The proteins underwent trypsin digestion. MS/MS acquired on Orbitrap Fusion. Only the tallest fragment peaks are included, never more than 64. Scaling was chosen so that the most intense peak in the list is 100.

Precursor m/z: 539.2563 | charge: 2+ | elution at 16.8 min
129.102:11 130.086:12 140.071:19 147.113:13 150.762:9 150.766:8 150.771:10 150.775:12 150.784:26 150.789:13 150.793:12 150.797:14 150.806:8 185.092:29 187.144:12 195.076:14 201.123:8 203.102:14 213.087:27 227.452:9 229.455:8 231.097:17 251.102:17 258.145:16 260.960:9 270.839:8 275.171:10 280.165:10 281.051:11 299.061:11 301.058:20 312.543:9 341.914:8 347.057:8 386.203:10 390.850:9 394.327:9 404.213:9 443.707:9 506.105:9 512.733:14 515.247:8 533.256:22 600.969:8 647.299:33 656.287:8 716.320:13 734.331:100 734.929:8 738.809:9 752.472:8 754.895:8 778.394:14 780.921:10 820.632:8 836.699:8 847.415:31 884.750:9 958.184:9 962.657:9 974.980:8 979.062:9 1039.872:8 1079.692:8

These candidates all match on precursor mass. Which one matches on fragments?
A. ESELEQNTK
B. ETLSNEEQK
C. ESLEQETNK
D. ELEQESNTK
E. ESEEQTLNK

B fits best. Matched ions (b and y): 2 for A, 8 for B, 2 for C, 2 for D and 1 for E.

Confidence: 99%
Explained peaks: y1-H2O 129.10, y1-NH3 130.09, y1 147.11, a2 203.10, b2-H2O 213.09, b2 231.10, y2-NH3 258.15, y2 275.17, y3-H2O 386.20, y3 404.21, y4-H2O 515.25, y4 533.26, y5 647.30, b6-H2O 656.29, y6-H2O 716.32, y6 734.33, y7 847.42